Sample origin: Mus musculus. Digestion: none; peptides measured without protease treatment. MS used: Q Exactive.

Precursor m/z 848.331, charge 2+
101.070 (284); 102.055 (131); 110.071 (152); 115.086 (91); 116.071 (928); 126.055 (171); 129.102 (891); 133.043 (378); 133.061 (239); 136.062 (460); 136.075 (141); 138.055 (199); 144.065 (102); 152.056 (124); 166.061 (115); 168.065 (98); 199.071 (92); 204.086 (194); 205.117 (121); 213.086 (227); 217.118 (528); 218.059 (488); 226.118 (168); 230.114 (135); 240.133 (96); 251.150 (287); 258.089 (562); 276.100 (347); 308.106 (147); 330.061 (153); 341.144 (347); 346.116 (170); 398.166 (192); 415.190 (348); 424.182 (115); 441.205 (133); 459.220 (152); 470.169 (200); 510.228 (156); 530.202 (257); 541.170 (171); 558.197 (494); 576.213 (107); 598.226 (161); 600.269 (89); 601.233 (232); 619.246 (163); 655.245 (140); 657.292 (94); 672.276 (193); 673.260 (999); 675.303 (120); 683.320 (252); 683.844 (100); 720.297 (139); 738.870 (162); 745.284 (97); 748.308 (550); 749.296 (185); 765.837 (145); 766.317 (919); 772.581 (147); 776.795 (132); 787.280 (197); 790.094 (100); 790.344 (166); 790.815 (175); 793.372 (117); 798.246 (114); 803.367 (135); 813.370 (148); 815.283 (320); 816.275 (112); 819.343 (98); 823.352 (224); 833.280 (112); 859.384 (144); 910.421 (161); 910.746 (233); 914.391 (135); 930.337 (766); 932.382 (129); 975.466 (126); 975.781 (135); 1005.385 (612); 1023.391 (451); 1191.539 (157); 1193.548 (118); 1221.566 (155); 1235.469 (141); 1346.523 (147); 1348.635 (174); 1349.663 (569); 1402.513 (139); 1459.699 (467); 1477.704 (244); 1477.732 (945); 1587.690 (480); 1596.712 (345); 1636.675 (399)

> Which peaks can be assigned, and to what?
immonium Q 101.070; a1 102.055; y1 116.071; immonium C(cam) 133.043; b2-H2O 199.071; y2-H2O 258.089; y2 276.100; int(PDQ) 341.144; int(QGC(+57.02)) 346.116; int(PDQG) 398.166; b4-H2O 441.205; b4 459.220; int(PC(+57.02)PD) 470.169; y5-H2O 558.197; y5 576.213; int(PC(+57.02)PDQ) 598.226; b5-H2O 601.233; b5 619.246; y6-H2O 655.245; y6 673.260; b6-H2O 748.308; b6-NH3 749.296; b6 766.317; b13 2+ 790.815; y7-H2O 815.283; y7-NH3 816.275; y7 833.280; y8 930.337; b8-H2O 1005.385; b8 1023.391; b10 1235.469; b11-NH3 1346.523

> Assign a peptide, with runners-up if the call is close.
1. ESNKC(+57.02)FPC(+57.02)PDQGC(+57.02)P	99%

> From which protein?
Inactive pancreatic lipase-related protein 1 (Pnliprp1, Q5BKQ4), residues 310 to 323.